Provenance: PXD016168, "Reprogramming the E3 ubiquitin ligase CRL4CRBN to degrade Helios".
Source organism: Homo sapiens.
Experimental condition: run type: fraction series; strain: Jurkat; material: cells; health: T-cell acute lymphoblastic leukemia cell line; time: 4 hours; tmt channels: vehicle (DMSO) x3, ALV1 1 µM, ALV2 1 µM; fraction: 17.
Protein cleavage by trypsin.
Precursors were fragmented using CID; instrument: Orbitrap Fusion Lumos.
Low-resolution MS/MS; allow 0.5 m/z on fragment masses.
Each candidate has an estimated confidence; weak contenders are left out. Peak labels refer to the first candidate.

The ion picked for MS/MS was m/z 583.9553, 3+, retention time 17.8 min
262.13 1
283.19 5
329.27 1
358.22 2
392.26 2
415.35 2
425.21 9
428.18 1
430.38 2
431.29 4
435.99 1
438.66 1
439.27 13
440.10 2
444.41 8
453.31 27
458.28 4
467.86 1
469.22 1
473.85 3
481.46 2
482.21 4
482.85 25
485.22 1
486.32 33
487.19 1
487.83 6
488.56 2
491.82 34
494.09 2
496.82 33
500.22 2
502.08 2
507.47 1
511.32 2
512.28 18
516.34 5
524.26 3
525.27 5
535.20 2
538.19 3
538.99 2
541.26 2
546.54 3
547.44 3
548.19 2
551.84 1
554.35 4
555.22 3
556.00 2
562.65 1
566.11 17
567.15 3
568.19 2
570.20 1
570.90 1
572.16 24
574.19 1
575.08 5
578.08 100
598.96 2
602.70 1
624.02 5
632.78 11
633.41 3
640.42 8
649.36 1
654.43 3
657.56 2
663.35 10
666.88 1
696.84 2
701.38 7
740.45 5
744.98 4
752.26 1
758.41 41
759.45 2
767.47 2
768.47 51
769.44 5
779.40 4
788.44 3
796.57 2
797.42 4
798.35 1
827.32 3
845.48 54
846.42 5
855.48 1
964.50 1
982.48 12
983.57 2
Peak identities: b1 at 358.22; y3 at 425.21; b7²⁺ at 453.31; y8-H2O²⁺ at 482.85; b3 at 486.32; b3 iso1 at 487.19; y8²⁺ at 491.82; b8²⁺ at 496.82; b9²⁺ at 525.27; y4 at 554.35; precursor-H2O³⁺ at 578.08; y11²⁺ at 632.78; b5 at 640.42; b11²⁺ at 663.35; y5 at 701.38; b12²⁺ at 744.98; y6 at 758.41; y6 iso1 at 759.45; b6 at 768.47; b6 iso1 at 769.44; b13²⁺ at 788.44; y7 at 845.48; y7 iso1 at 846.42; y8 at 982.48; y8 iso1 at 983.57
Matches:
#1 [TMT6plex]-QGAPGQHSGFEYSR, 99%
Modifications: a TMT 6/10/11-plex tag on the N-terminus; Elemental formula: C73[13C]4H113N22[15N]O24; Calculated monoisotopic mass: 1748.8433 Da; Cleavages seen: 11 of 13; Protein match: Cystathionine gamma-lyase (CTH, P32929); Location: 49-62; Observed mass: 1748.844 Da; Order taken from the database: G2-A3, P4-G5